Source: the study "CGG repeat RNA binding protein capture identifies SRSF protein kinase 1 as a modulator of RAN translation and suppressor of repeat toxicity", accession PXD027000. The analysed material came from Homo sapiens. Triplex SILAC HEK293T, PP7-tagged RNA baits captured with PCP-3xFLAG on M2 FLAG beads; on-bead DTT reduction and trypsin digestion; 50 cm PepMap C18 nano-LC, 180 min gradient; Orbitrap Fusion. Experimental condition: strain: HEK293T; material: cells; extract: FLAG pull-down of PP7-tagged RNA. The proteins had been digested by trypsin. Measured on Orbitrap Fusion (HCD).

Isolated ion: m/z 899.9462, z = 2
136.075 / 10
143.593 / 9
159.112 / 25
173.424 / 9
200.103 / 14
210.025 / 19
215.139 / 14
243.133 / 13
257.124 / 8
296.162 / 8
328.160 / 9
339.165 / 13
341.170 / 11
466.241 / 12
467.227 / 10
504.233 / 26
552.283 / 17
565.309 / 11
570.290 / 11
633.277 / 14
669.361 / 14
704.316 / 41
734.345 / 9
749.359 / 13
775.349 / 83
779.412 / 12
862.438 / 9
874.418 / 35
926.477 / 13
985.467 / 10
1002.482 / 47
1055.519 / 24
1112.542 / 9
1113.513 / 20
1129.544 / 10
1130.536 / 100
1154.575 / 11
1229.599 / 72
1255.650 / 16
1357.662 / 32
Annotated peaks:
- y2 +C[Carbamidomethyl]R[Label:13C(6)], 341.170
- y3 +Y, 504.233
- y4 +E, 633.277
- y5 +A, 704.316
- y6 +A, 775.349
- y7 +V, 874.418
- y8 +Q, 1002.482
- y9 +Q, 1130.536
- y10 +V, 1229.599
- y11 +Q, 1357.662
- b2 +EL, 243.133
- b5 +AQQ, 570.290
- b6 +V, 669.361
- y9-NH3, 1113.513
- b3-H2O, 296.162
- b5-H2O, 552.283
- b7-H2O, 779.412
- a2, 215.139
- int AQ, 200.103
- int QQ, 257.124
- int AQQ, 328.160
- Y immonium, 136.075
Top hit: ELAQQVQQVAAEYC[Carbamidomethyl]R[Label:13C(6)] (confidence 99%)
Mods: carbamidomethylation on C14 and a heavy SILAC label on R15 | Chemical formula: C69[13C]6H121N23O26S | Mass error: +0.2 ppm | Share of listed intensity explained: 73% | Cleavages seen: 11 of 14 | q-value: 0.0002 | Species: Homo sapiens | Order taken from the database: E1-L2, A3-Q4, C14-R15